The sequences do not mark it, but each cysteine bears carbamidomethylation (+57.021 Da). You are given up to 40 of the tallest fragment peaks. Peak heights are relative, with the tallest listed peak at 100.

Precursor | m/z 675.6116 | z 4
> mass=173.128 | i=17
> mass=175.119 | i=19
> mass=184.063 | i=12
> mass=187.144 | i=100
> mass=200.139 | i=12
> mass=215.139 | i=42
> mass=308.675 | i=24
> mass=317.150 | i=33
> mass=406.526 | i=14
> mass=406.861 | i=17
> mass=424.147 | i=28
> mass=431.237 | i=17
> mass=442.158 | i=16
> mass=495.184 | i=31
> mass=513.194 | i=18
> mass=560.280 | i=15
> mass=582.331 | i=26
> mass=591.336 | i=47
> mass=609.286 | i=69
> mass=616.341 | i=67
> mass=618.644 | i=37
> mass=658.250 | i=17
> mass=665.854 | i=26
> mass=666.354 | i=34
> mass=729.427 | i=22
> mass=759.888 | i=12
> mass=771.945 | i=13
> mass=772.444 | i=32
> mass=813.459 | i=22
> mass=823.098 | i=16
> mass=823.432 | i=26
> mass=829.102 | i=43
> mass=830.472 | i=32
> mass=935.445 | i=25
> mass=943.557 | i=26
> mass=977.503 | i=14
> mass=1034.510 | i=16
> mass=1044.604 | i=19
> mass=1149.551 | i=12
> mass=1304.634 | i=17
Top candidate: TLLAEHHITNLGW[Dioxidation]HTLTLPSSGLR (35%)
Neutral mass: 2698.417 Da
Annotation: y1 (175.119) | a2 (187.144) | b2 (215.139) | y6^2+ (308.675) | y11-H2O^2+ (582.331) | y11^2+ (591.336) | y6 (616.341) | y7 (729.427) | b13^2+ (759.888) | y22^3+ (829.102) | y8 (830.472) | y9 (943.557) | b17-NH3^2+ (977.503) | y10 (1044.604)

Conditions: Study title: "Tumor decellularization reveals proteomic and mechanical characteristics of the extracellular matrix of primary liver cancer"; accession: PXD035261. The biological source of the sample is Homo sapiens. The study characterizes the extracellular matrix of primary liver cancers (hepatocellular carcinoma and cholangiocarcinoma) by decellularizing tumor and adjacent liver tissue and profiling the matrix proteome, alongside mechanical testing. Tumor and adjacent non-tumor matrix scaffolds from patients were analyzed by label-free proteomics, some with repeat injections. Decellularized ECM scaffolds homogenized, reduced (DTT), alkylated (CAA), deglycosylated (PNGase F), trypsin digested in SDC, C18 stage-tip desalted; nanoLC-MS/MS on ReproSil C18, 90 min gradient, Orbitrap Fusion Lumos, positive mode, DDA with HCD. Proteins were cut into peptides with trypsin. Precursors were fragmented using HCD; instrument: Orbitrap Fusion Lumos.